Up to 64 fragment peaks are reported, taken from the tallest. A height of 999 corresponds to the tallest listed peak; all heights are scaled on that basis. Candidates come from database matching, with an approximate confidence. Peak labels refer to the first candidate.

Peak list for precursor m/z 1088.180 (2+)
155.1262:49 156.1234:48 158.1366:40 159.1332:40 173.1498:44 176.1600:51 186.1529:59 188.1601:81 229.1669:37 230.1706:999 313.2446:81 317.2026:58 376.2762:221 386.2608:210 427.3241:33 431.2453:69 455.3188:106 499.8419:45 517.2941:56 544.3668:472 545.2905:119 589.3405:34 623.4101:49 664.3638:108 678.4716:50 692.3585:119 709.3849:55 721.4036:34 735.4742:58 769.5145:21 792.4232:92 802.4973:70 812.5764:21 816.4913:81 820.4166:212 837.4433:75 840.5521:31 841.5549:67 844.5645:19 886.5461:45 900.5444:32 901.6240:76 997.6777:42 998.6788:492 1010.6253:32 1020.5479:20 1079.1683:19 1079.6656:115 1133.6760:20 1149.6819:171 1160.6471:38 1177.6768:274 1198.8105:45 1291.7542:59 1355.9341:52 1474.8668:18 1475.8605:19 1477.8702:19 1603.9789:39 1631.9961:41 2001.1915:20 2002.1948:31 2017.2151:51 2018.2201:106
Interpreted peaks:
376.28 → y1 +K(tmt)
544.37 → y3 +PA
901.62 → y4 +K(tmt)
998.68 → y5 +P
499.84 → y5++
1355.93 → y6 +K(tmt)
678.47 → y6++
317.20 → b1 +(tmt)-S
431.25 → b2 +N
545.29 → b3 +N
692.36 → b4 +F
820.42 → b5 +Q
1177.68 → b6 +K(tmt)
589.34 → b6++
1632.00 → b8 +PK(tmt)
816.49 → b8++
900.54 → b10++ +PA
1160.65 → b6-NH3
517.29 → a3
664.36 → a4
792.42 → a5
1149.68 → a6
1079.17 → precursor-H2O++
1079.67 → precursor-NH3++
427.32 → int. K(tmt)P-CO
455.32 → int. K(tmt)P
623.41 → int. PK(tmt)PA
812.58 → int. K(tmt)PK(tmt)
230.17 → intact tag
ID: (tmt)-SNNFQK(tmt)PK(tmt)PAK(tmt) (0.99)
Mods: a TMT 6/10/11-plex tag on the N-terminus, a TMT 6/10/11-plex tag on K6, a TMT 6/10/11-plex tag on K8 and a TMT 6/10/11-plex tag on K11 | Formula: C88[13C]16H171N21[15N]4O24 | Share of listed intensity explained: 71% | Bond coverage: 9 of 10 | Precursor neutral mass: 2174.345 Da | Order not fixed by the main ion series: P9-A10

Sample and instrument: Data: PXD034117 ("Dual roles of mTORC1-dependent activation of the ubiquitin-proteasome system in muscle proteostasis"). Organism: Mus musculus. The digestion used trypsin. Spectra from Q Exactive HF.